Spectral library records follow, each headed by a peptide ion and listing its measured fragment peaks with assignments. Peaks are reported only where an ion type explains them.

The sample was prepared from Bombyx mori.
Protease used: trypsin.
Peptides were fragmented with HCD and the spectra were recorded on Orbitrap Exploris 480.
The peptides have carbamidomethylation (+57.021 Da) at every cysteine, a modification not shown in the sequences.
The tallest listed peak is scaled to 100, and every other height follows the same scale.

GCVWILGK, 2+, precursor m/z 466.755
129.102 81 y1-H2O
130.086 25 y1-NH3
147.113 50 y1
159.092 59 immonium W
186.124 15 y2-H2O
190.065 34 a2
204.134 76 y2
218.060 94 b2
317.129 12 b3
317.219 100 y3
399.240 27 internal VWI
430.303 34 y4
616.385 56 y5
715.452 35 y6
Confidence: 99%

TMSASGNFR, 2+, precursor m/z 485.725
104.053 26 immonium M
112.087 3 immonium R-NH3
120.081 3 immonium F
131.081 5 internal SA-CO
158.094 6 y1-NH3
159.076 3 internal SA
175.119 20 y1
191.085 14 internal MS-CO
205.101 64 a2
219.080 5 internal MS
233.096 16 b2
302.116 6 b3-H2O
305.160 3 y2-NH3
320.128 4 b3
322.188 4 y2
493.256 9 y4
580.285 24 y5
651.322 19 y6
720.341 6 y7-H2O
721.335 5 y7-NH3
738.354 100 y7
869.397 3 y8
Confidence: 99%

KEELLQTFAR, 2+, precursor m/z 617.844
175.119 10 y1
240.135 11 b2-H2O
494.277 7 y4
545.277 100 y9-NH3++
622.333 19 y5
724.387 29 b6-NH3
735.417 25 y6
848.499 15 y7
977.544 36 y8
1106.589 35 y9
Confidence: 99%

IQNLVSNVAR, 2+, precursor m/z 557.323
158.093 2 y1-NH3
175.119 15 y1
200.139 5 internal NL-CO
214.155 4 a2
225.123 15 b2-NH3
228.134 6 internal NL
229.130 2 y2-NH3
242.150 37 b2
243.109 8 internal QN
246.157 4 y2
301.151 2 internal VSN
327.204 3 internal NLV
328.198 3 a3
338.182 2 b3-H2O
339.167 8 b3-NH3
345.225 3 y3
356.193 22 b3
441.283 3 a4
459.268 5 y4
469.277 3 b4
491.776 10 y9-H2O++
529.274 2 y5-NH3
546.300 43 y5
628.344 2 y6-NH3
645.369 48 y6
758.453 23 y7
854.483 2 y8-H2O
855.470 9 y8-NH3
872.496 100 y8
983.527 15 y9-NH3
1000.555 6 y9
Confidence: 99%

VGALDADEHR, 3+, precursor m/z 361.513
129.102 62 a2
157.098 12 b2
158.093 17 y1-NH3
175.119 100 y1
312.179 20 y2
441.224 13 y3
556.249 16 y4
627.284 22 y5
742.315 59 y6
855.400 11 y7
Confidence: 99%